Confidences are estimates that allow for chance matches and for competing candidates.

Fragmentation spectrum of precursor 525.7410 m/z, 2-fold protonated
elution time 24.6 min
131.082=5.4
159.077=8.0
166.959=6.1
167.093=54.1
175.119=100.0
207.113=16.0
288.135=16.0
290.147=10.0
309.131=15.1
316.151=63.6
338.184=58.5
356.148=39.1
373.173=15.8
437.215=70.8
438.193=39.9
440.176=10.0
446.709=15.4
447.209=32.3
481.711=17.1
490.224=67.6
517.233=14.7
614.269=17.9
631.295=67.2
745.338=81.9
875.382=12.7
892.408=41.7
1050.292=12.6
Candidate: ASFNH(+57.02)FDR, good, 90%
Modified residues: carbamidomethylation on H5
Formula: C46H63N15O14
Precursor error: -0.4 ppm
Matched intensity: 75%
Residues the ladder does not order: none
Labelled peaks: a2+ = 131.082 | b2+ = 159.077 | y1+ = 175.119 | b3-H2O+ = 288.135 | y2+ = 290.147 | int. NH(+57.02) = 309.131 | y4++ = 316.151 | y5++ = 373.173 | y3+ = 437.215 | y6-NH3++ = 438.193 | y6++ = 446.709 | y7-NH3++ = 481.711 | y7++ = 490.224 | p-NH3++ = 517.233 | b5+ = 614.269 | y4+ = 631.295 | y5+ = 745.338 | y6-NH3+ = 875.382 | y6+ = 892.408

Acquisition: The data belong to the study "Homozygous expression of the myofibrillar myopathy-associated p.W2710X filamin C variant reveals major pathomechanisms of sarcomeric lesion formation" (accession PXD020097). Derived from Mus musculus. The sample: material: soleus muscle fiber sarcoplasm, laser-microdissected; extract: tryptic digest. Protein cleavage by trypsin. Data acquired on Q Exactive.